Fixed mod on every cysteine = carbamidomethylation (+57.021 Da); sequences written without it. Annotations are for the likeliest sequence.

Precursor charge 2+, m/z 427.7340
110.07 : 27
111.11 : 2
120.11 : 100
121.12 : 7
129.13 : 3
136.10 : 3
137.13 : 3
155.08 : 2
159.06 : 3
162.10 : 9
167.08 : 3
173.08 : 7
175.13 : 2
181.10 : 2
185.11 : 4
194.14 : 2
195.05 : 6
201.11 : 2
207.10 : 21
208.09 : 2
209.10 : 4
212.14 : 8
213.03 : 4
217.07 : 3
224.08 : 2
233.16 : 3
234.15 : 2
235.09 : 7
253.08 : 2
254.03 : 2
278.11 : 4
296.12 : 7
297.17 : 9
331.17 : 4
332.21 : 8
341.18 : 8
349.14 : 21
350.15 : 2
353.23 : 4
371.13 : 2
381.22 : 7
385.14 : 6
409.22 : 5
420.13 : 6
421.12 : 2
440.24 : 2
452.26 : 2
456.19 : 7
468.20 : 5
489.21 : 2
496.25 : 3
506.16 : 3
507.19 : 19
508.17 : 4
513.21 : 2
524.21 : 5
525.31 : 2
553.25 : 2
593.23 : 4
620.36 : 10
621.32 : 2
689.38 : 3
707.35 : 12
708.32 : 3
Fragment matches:
y1	155.08
y2	212.14
y3	349.14
y4	420.13
y5	507.19
y6	620.36
y7	707.35
b2	235.09
b5	506.16
y2-H2O	194.14
y2-NH3	195.05
y3-NH3	332.21
y7-H2O	689.38
b2-H2O	217.07
a2	207.10
immonium H	110.07
y3 13C	350.15
y4 13C	421.12
y5 13C	508.17
y6 13C	621.32
y7 13C	708.32
Peptide: FSISAHGK[Label:13C(6)15N(2)] - 99%
Molecular formula: C32[13C]6H59N9[15N]2O11
Monoisotopic mass: 853.4538 Da
Explained intensity: 40%
Organism: Homo sapiens
Stretches of unproven order: none

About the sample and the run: Source organism: Homo sapiens. Instrument = Orbitrap Fusion. The fragment scans are low resolution (about ±0.5 m/z).